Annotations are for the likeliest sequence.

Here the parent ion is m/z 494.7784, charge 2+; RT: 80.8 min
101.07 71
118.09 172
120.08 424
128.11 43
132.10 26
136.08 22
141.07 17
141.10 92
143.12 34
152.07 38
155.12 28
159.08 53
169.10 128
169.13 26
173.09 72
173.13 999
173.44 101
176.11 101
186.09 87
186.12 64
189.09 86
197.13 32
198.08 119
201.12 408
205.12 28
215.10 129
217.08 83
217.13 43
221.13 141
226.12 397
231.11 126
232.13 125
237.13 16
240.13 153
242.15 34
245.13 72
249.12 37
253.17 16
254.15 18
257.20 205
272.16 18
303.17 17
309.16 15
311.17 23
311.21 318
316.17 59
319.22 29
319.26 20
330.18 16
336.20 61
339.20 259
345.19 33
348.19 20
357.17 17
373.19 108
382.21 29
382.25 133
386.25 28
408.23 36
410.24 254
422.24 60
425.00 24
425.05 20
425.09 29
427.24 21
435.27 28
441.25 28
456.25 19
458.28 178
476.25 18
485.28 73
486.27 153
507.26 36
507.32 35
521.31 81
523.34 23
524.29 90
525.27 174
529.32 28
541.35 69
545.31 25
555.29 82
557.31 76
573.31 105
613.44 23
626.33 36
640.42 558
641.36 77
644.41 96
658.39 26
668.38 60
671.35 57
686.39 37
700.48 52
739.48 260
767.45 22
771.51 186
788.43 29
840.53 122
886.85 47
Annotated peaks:
118.09 → y1
120.08 → immonium F
173.13 → a2
201.12 → b2
215.10 → y2-17
226.12 → internal PAG
232.13 → y2
242.15 → internal AGL
303.17 → y3
316.17 → internal FPA
330.18 → b3-18
339.20 → internal PAGL
348.19 → b3
373.19 → internal FPAG
410.24 → internal PAGLA
427.24 → b4-18
456.25 → y5-17
524.29 → internal PAGLAN
545.31 → a6
555.29 → b6-18
573.31 → b6
641.36 → y7
658.39 → a7
668.38 → b7-18
686.39 → b7
788.43 → y8
Best match: TVFPAGLANV
Match confidence: 0.99
Alternative assignments: nothing close
Modified residues: none
Calculated monoisotopic mass: 987.5389 Da
Error: +3.4 ppm
Intensity explained: 42%
Bonds covered: 6 of 9
Protein's organism: Homo sapiens
Neutral mass: 987.542 Da
Residues the ladder does not order: T1-V2, P4-G6

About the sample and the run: The sample under study is from Homo sapiens. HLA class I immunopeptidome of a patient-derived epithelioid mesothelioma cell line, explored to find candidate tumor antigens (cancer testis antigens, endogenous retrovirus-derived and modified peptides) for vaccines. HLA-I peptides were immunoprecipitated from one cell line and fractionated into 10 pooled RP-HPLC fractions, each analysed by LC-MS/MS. No protease was added before measurement. The experiment used Orbitrap Fusion as its mass spectrometer.